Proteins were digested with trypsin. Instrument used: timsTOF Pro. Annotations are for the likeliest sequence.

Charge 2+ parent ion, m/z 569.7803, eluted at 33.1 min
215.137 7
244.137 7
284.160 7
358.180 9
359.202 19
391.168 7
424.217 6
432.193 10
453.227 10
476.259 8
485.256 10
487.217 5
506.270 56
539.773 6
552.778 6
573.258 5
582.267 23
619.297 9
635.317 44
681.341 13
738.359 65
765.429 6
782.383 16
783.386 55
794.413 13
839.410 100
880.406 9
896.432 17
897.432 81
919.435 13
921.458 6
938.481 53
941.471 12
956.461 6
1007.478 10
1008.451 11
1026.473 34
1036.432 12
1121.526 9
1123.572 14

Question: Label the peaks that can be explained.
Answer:
  359.202 y3 +SPR
  506.270 y4 +F
  635.317 y5 +E
  782.383 y6 +F
  896.432 y7 +N
  1007.478 y8-H2O
  1008.451 y8-NH3
  487.217 b4-NH3
  215.137 a2

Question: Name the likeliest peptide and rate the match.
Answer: LENFEFSPR 0.99

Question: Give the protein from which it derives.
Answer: Outer membrane protein beta-barrel domain-containing protein (Fjoh_0417, A5FMW9), residues 41 to 49.

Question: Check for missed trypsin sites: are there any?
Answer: No site was missed.

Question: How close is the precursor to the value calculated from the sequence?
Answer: Calculated m/z 569.7800 implies an error of +0.5 ppm.